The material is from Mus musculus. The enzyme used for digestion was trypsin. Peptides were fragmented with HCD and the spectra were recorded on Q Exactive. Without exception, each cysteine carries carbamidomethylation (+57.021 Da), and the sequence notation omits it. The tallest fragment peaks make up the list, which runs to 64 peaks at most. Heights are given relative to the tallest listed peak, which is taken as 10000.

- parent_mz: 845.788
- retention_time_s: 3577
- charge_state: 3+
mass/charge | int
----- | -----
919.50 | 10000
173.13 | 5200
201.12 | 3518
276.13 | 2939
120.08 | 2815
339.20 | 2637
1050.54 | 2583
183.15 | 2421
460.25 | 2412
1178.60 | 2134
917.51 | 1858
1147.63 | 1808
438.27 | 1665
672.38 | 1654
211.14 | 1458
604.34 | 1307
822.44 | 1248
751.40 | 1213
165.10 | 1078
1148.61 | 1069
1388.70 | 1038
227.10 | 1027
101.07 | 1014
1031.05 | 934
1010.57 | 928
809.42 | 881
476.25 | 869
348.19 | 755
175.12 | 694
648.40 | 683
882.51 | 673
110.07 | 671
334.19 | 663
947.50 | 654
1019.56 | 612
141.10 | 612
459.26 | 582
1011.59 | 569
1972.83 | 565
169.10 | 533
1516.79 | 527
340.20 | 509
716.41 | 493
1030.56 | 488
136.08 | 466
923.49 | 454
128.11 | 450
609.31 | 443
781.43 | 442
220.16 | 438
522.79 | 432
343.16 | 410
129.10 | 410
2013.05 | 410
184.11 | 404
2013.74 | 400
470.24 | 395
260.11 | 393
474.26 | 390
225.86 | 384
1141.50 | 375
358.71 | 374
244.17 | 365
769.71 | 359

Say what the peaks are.
175.12 (y1 +R); 604.34 (y5); 751.40 (y6 +F); 822.44 (y7 +A); 919.50 (y8 +P); 460.25 (y8 2+); 1050.54 (y9 +M); 1178.60 (y10 +Q); 1516.79 (y13 +QPI); 1030.56 (y18 2+); 201.12 (b2 +TV); 348.19 (b3 +F); 476.25 (b4 +Q); 672.38 (b6 +PV); 809.42 (b7 +H); 1019.56 (b9 +PI); 1147.63 (b10 +Q); 923.49 (y16-H2O 2+); 173.13 (a2); 141.10 (int(PA-CO)); 169.10 (int(PA)); 183.15 (int(PI-CO)); 211.14 (int(PI)); 260.11 (int(QM)); 276.13 (int(FQ)); 334.19 (int(PVH)); 339.20 (int(PIQ)); 470.24 (int(PIQM)); 101.07 (Q immonium); 110.07 (H immonium); 120.08 (F immonium)

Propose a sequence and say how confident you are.
TVFQPVHPIQPIQMPAFTTVQR (0.99)

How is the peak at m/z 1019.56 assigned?
At m/z 1019.56 the ion is b9, which denotes the first 9 residues (TVFQPVHPI), charge 1+.

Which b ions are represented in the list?
b2, b3, b4, b6, b7, b9 and b10.